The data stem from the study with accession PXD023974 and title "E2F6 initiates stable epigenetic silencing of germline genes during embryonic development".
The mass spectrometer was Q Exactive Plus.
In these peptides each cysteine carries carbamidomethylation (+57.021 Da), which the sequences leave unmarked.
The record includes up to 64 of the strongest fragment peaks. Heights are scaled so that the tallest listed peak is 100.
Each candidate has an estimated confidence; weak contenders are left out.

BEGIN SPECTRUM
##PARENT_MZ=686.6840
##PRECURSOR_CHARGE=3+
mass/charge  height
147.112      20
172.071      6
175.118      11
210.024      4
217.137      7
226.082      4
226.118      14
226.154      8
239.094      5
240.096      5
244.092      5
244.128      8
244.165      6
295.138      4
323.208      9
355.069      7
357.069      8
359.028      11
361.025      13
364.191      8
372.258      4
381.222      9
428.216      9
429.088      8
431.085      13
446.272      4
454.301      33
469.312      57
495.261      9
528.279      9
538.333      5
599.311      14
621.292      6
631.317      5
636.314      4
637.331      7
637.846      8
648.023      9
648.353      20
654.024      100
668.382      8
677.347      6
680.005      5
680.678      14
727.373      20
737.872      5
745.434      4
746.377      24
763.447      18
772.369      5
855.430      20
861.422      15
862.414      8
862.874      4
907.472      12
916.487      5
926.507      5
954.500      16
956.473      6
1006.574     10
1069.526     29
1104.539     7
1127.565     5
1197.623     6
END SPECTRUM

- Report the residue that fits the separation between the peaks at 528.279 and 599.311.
  The observed gap, 71.032, agrees with the residue mass of alanine (A), 71.037.

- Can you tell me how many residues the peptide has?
  A total of 17 residues.

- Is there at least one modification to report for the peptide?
  Yes - phosphorylation on S13.

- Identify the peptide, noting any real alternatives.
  {"RLEEAQQVDKPQS[Phospho]PPKK": "high"}

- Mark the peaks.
  y1 = 147.112, y3 = 372.258, y4 = 469.312, y5 = 636.314, y7 = 861.422, y8^2 = 495.261, y9 = 1104.539, b4 = 528.279, b5 = 599.311, b6 = 727.373, b6^2 = 364.191, b7 = 855.430, b7^2 = 428.216, b8 = 954.500, b9 = 1069.526, b10 = 1197.623, b16^2 = 956.473, y5-H3PO4 = 538.333, y7-H3PO4 = 763.447, y8-H3PO4^2 = 446.272, y9-H3PO4 = 1006.574, b3-H2O = 381.222, b16-H3PO4^2 = 907.472, a8 = 926.507, prec-H3PO4^3 = 654.024, prec-H2O^3 = 680.678, int. PQ = 226.118, int. KP = 226.154, int. DK = 244.128, int. PPK = 323.208, y7 13C = 862.414

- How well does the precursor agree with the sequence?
  The error is -0.2 ppm relative to the theoretical m/z of 686.6842.

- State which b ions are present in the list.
  b4, b5, b6, b7, b8, b9, b10 and b16.

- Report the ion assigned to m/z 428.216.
  For m/z 428.216, the assignment is b7^2: the first 7 residues (RLEEAQQ), charge 2+.

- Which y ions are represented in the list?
  y1, y3, y4, y5, y7, y8 and y9.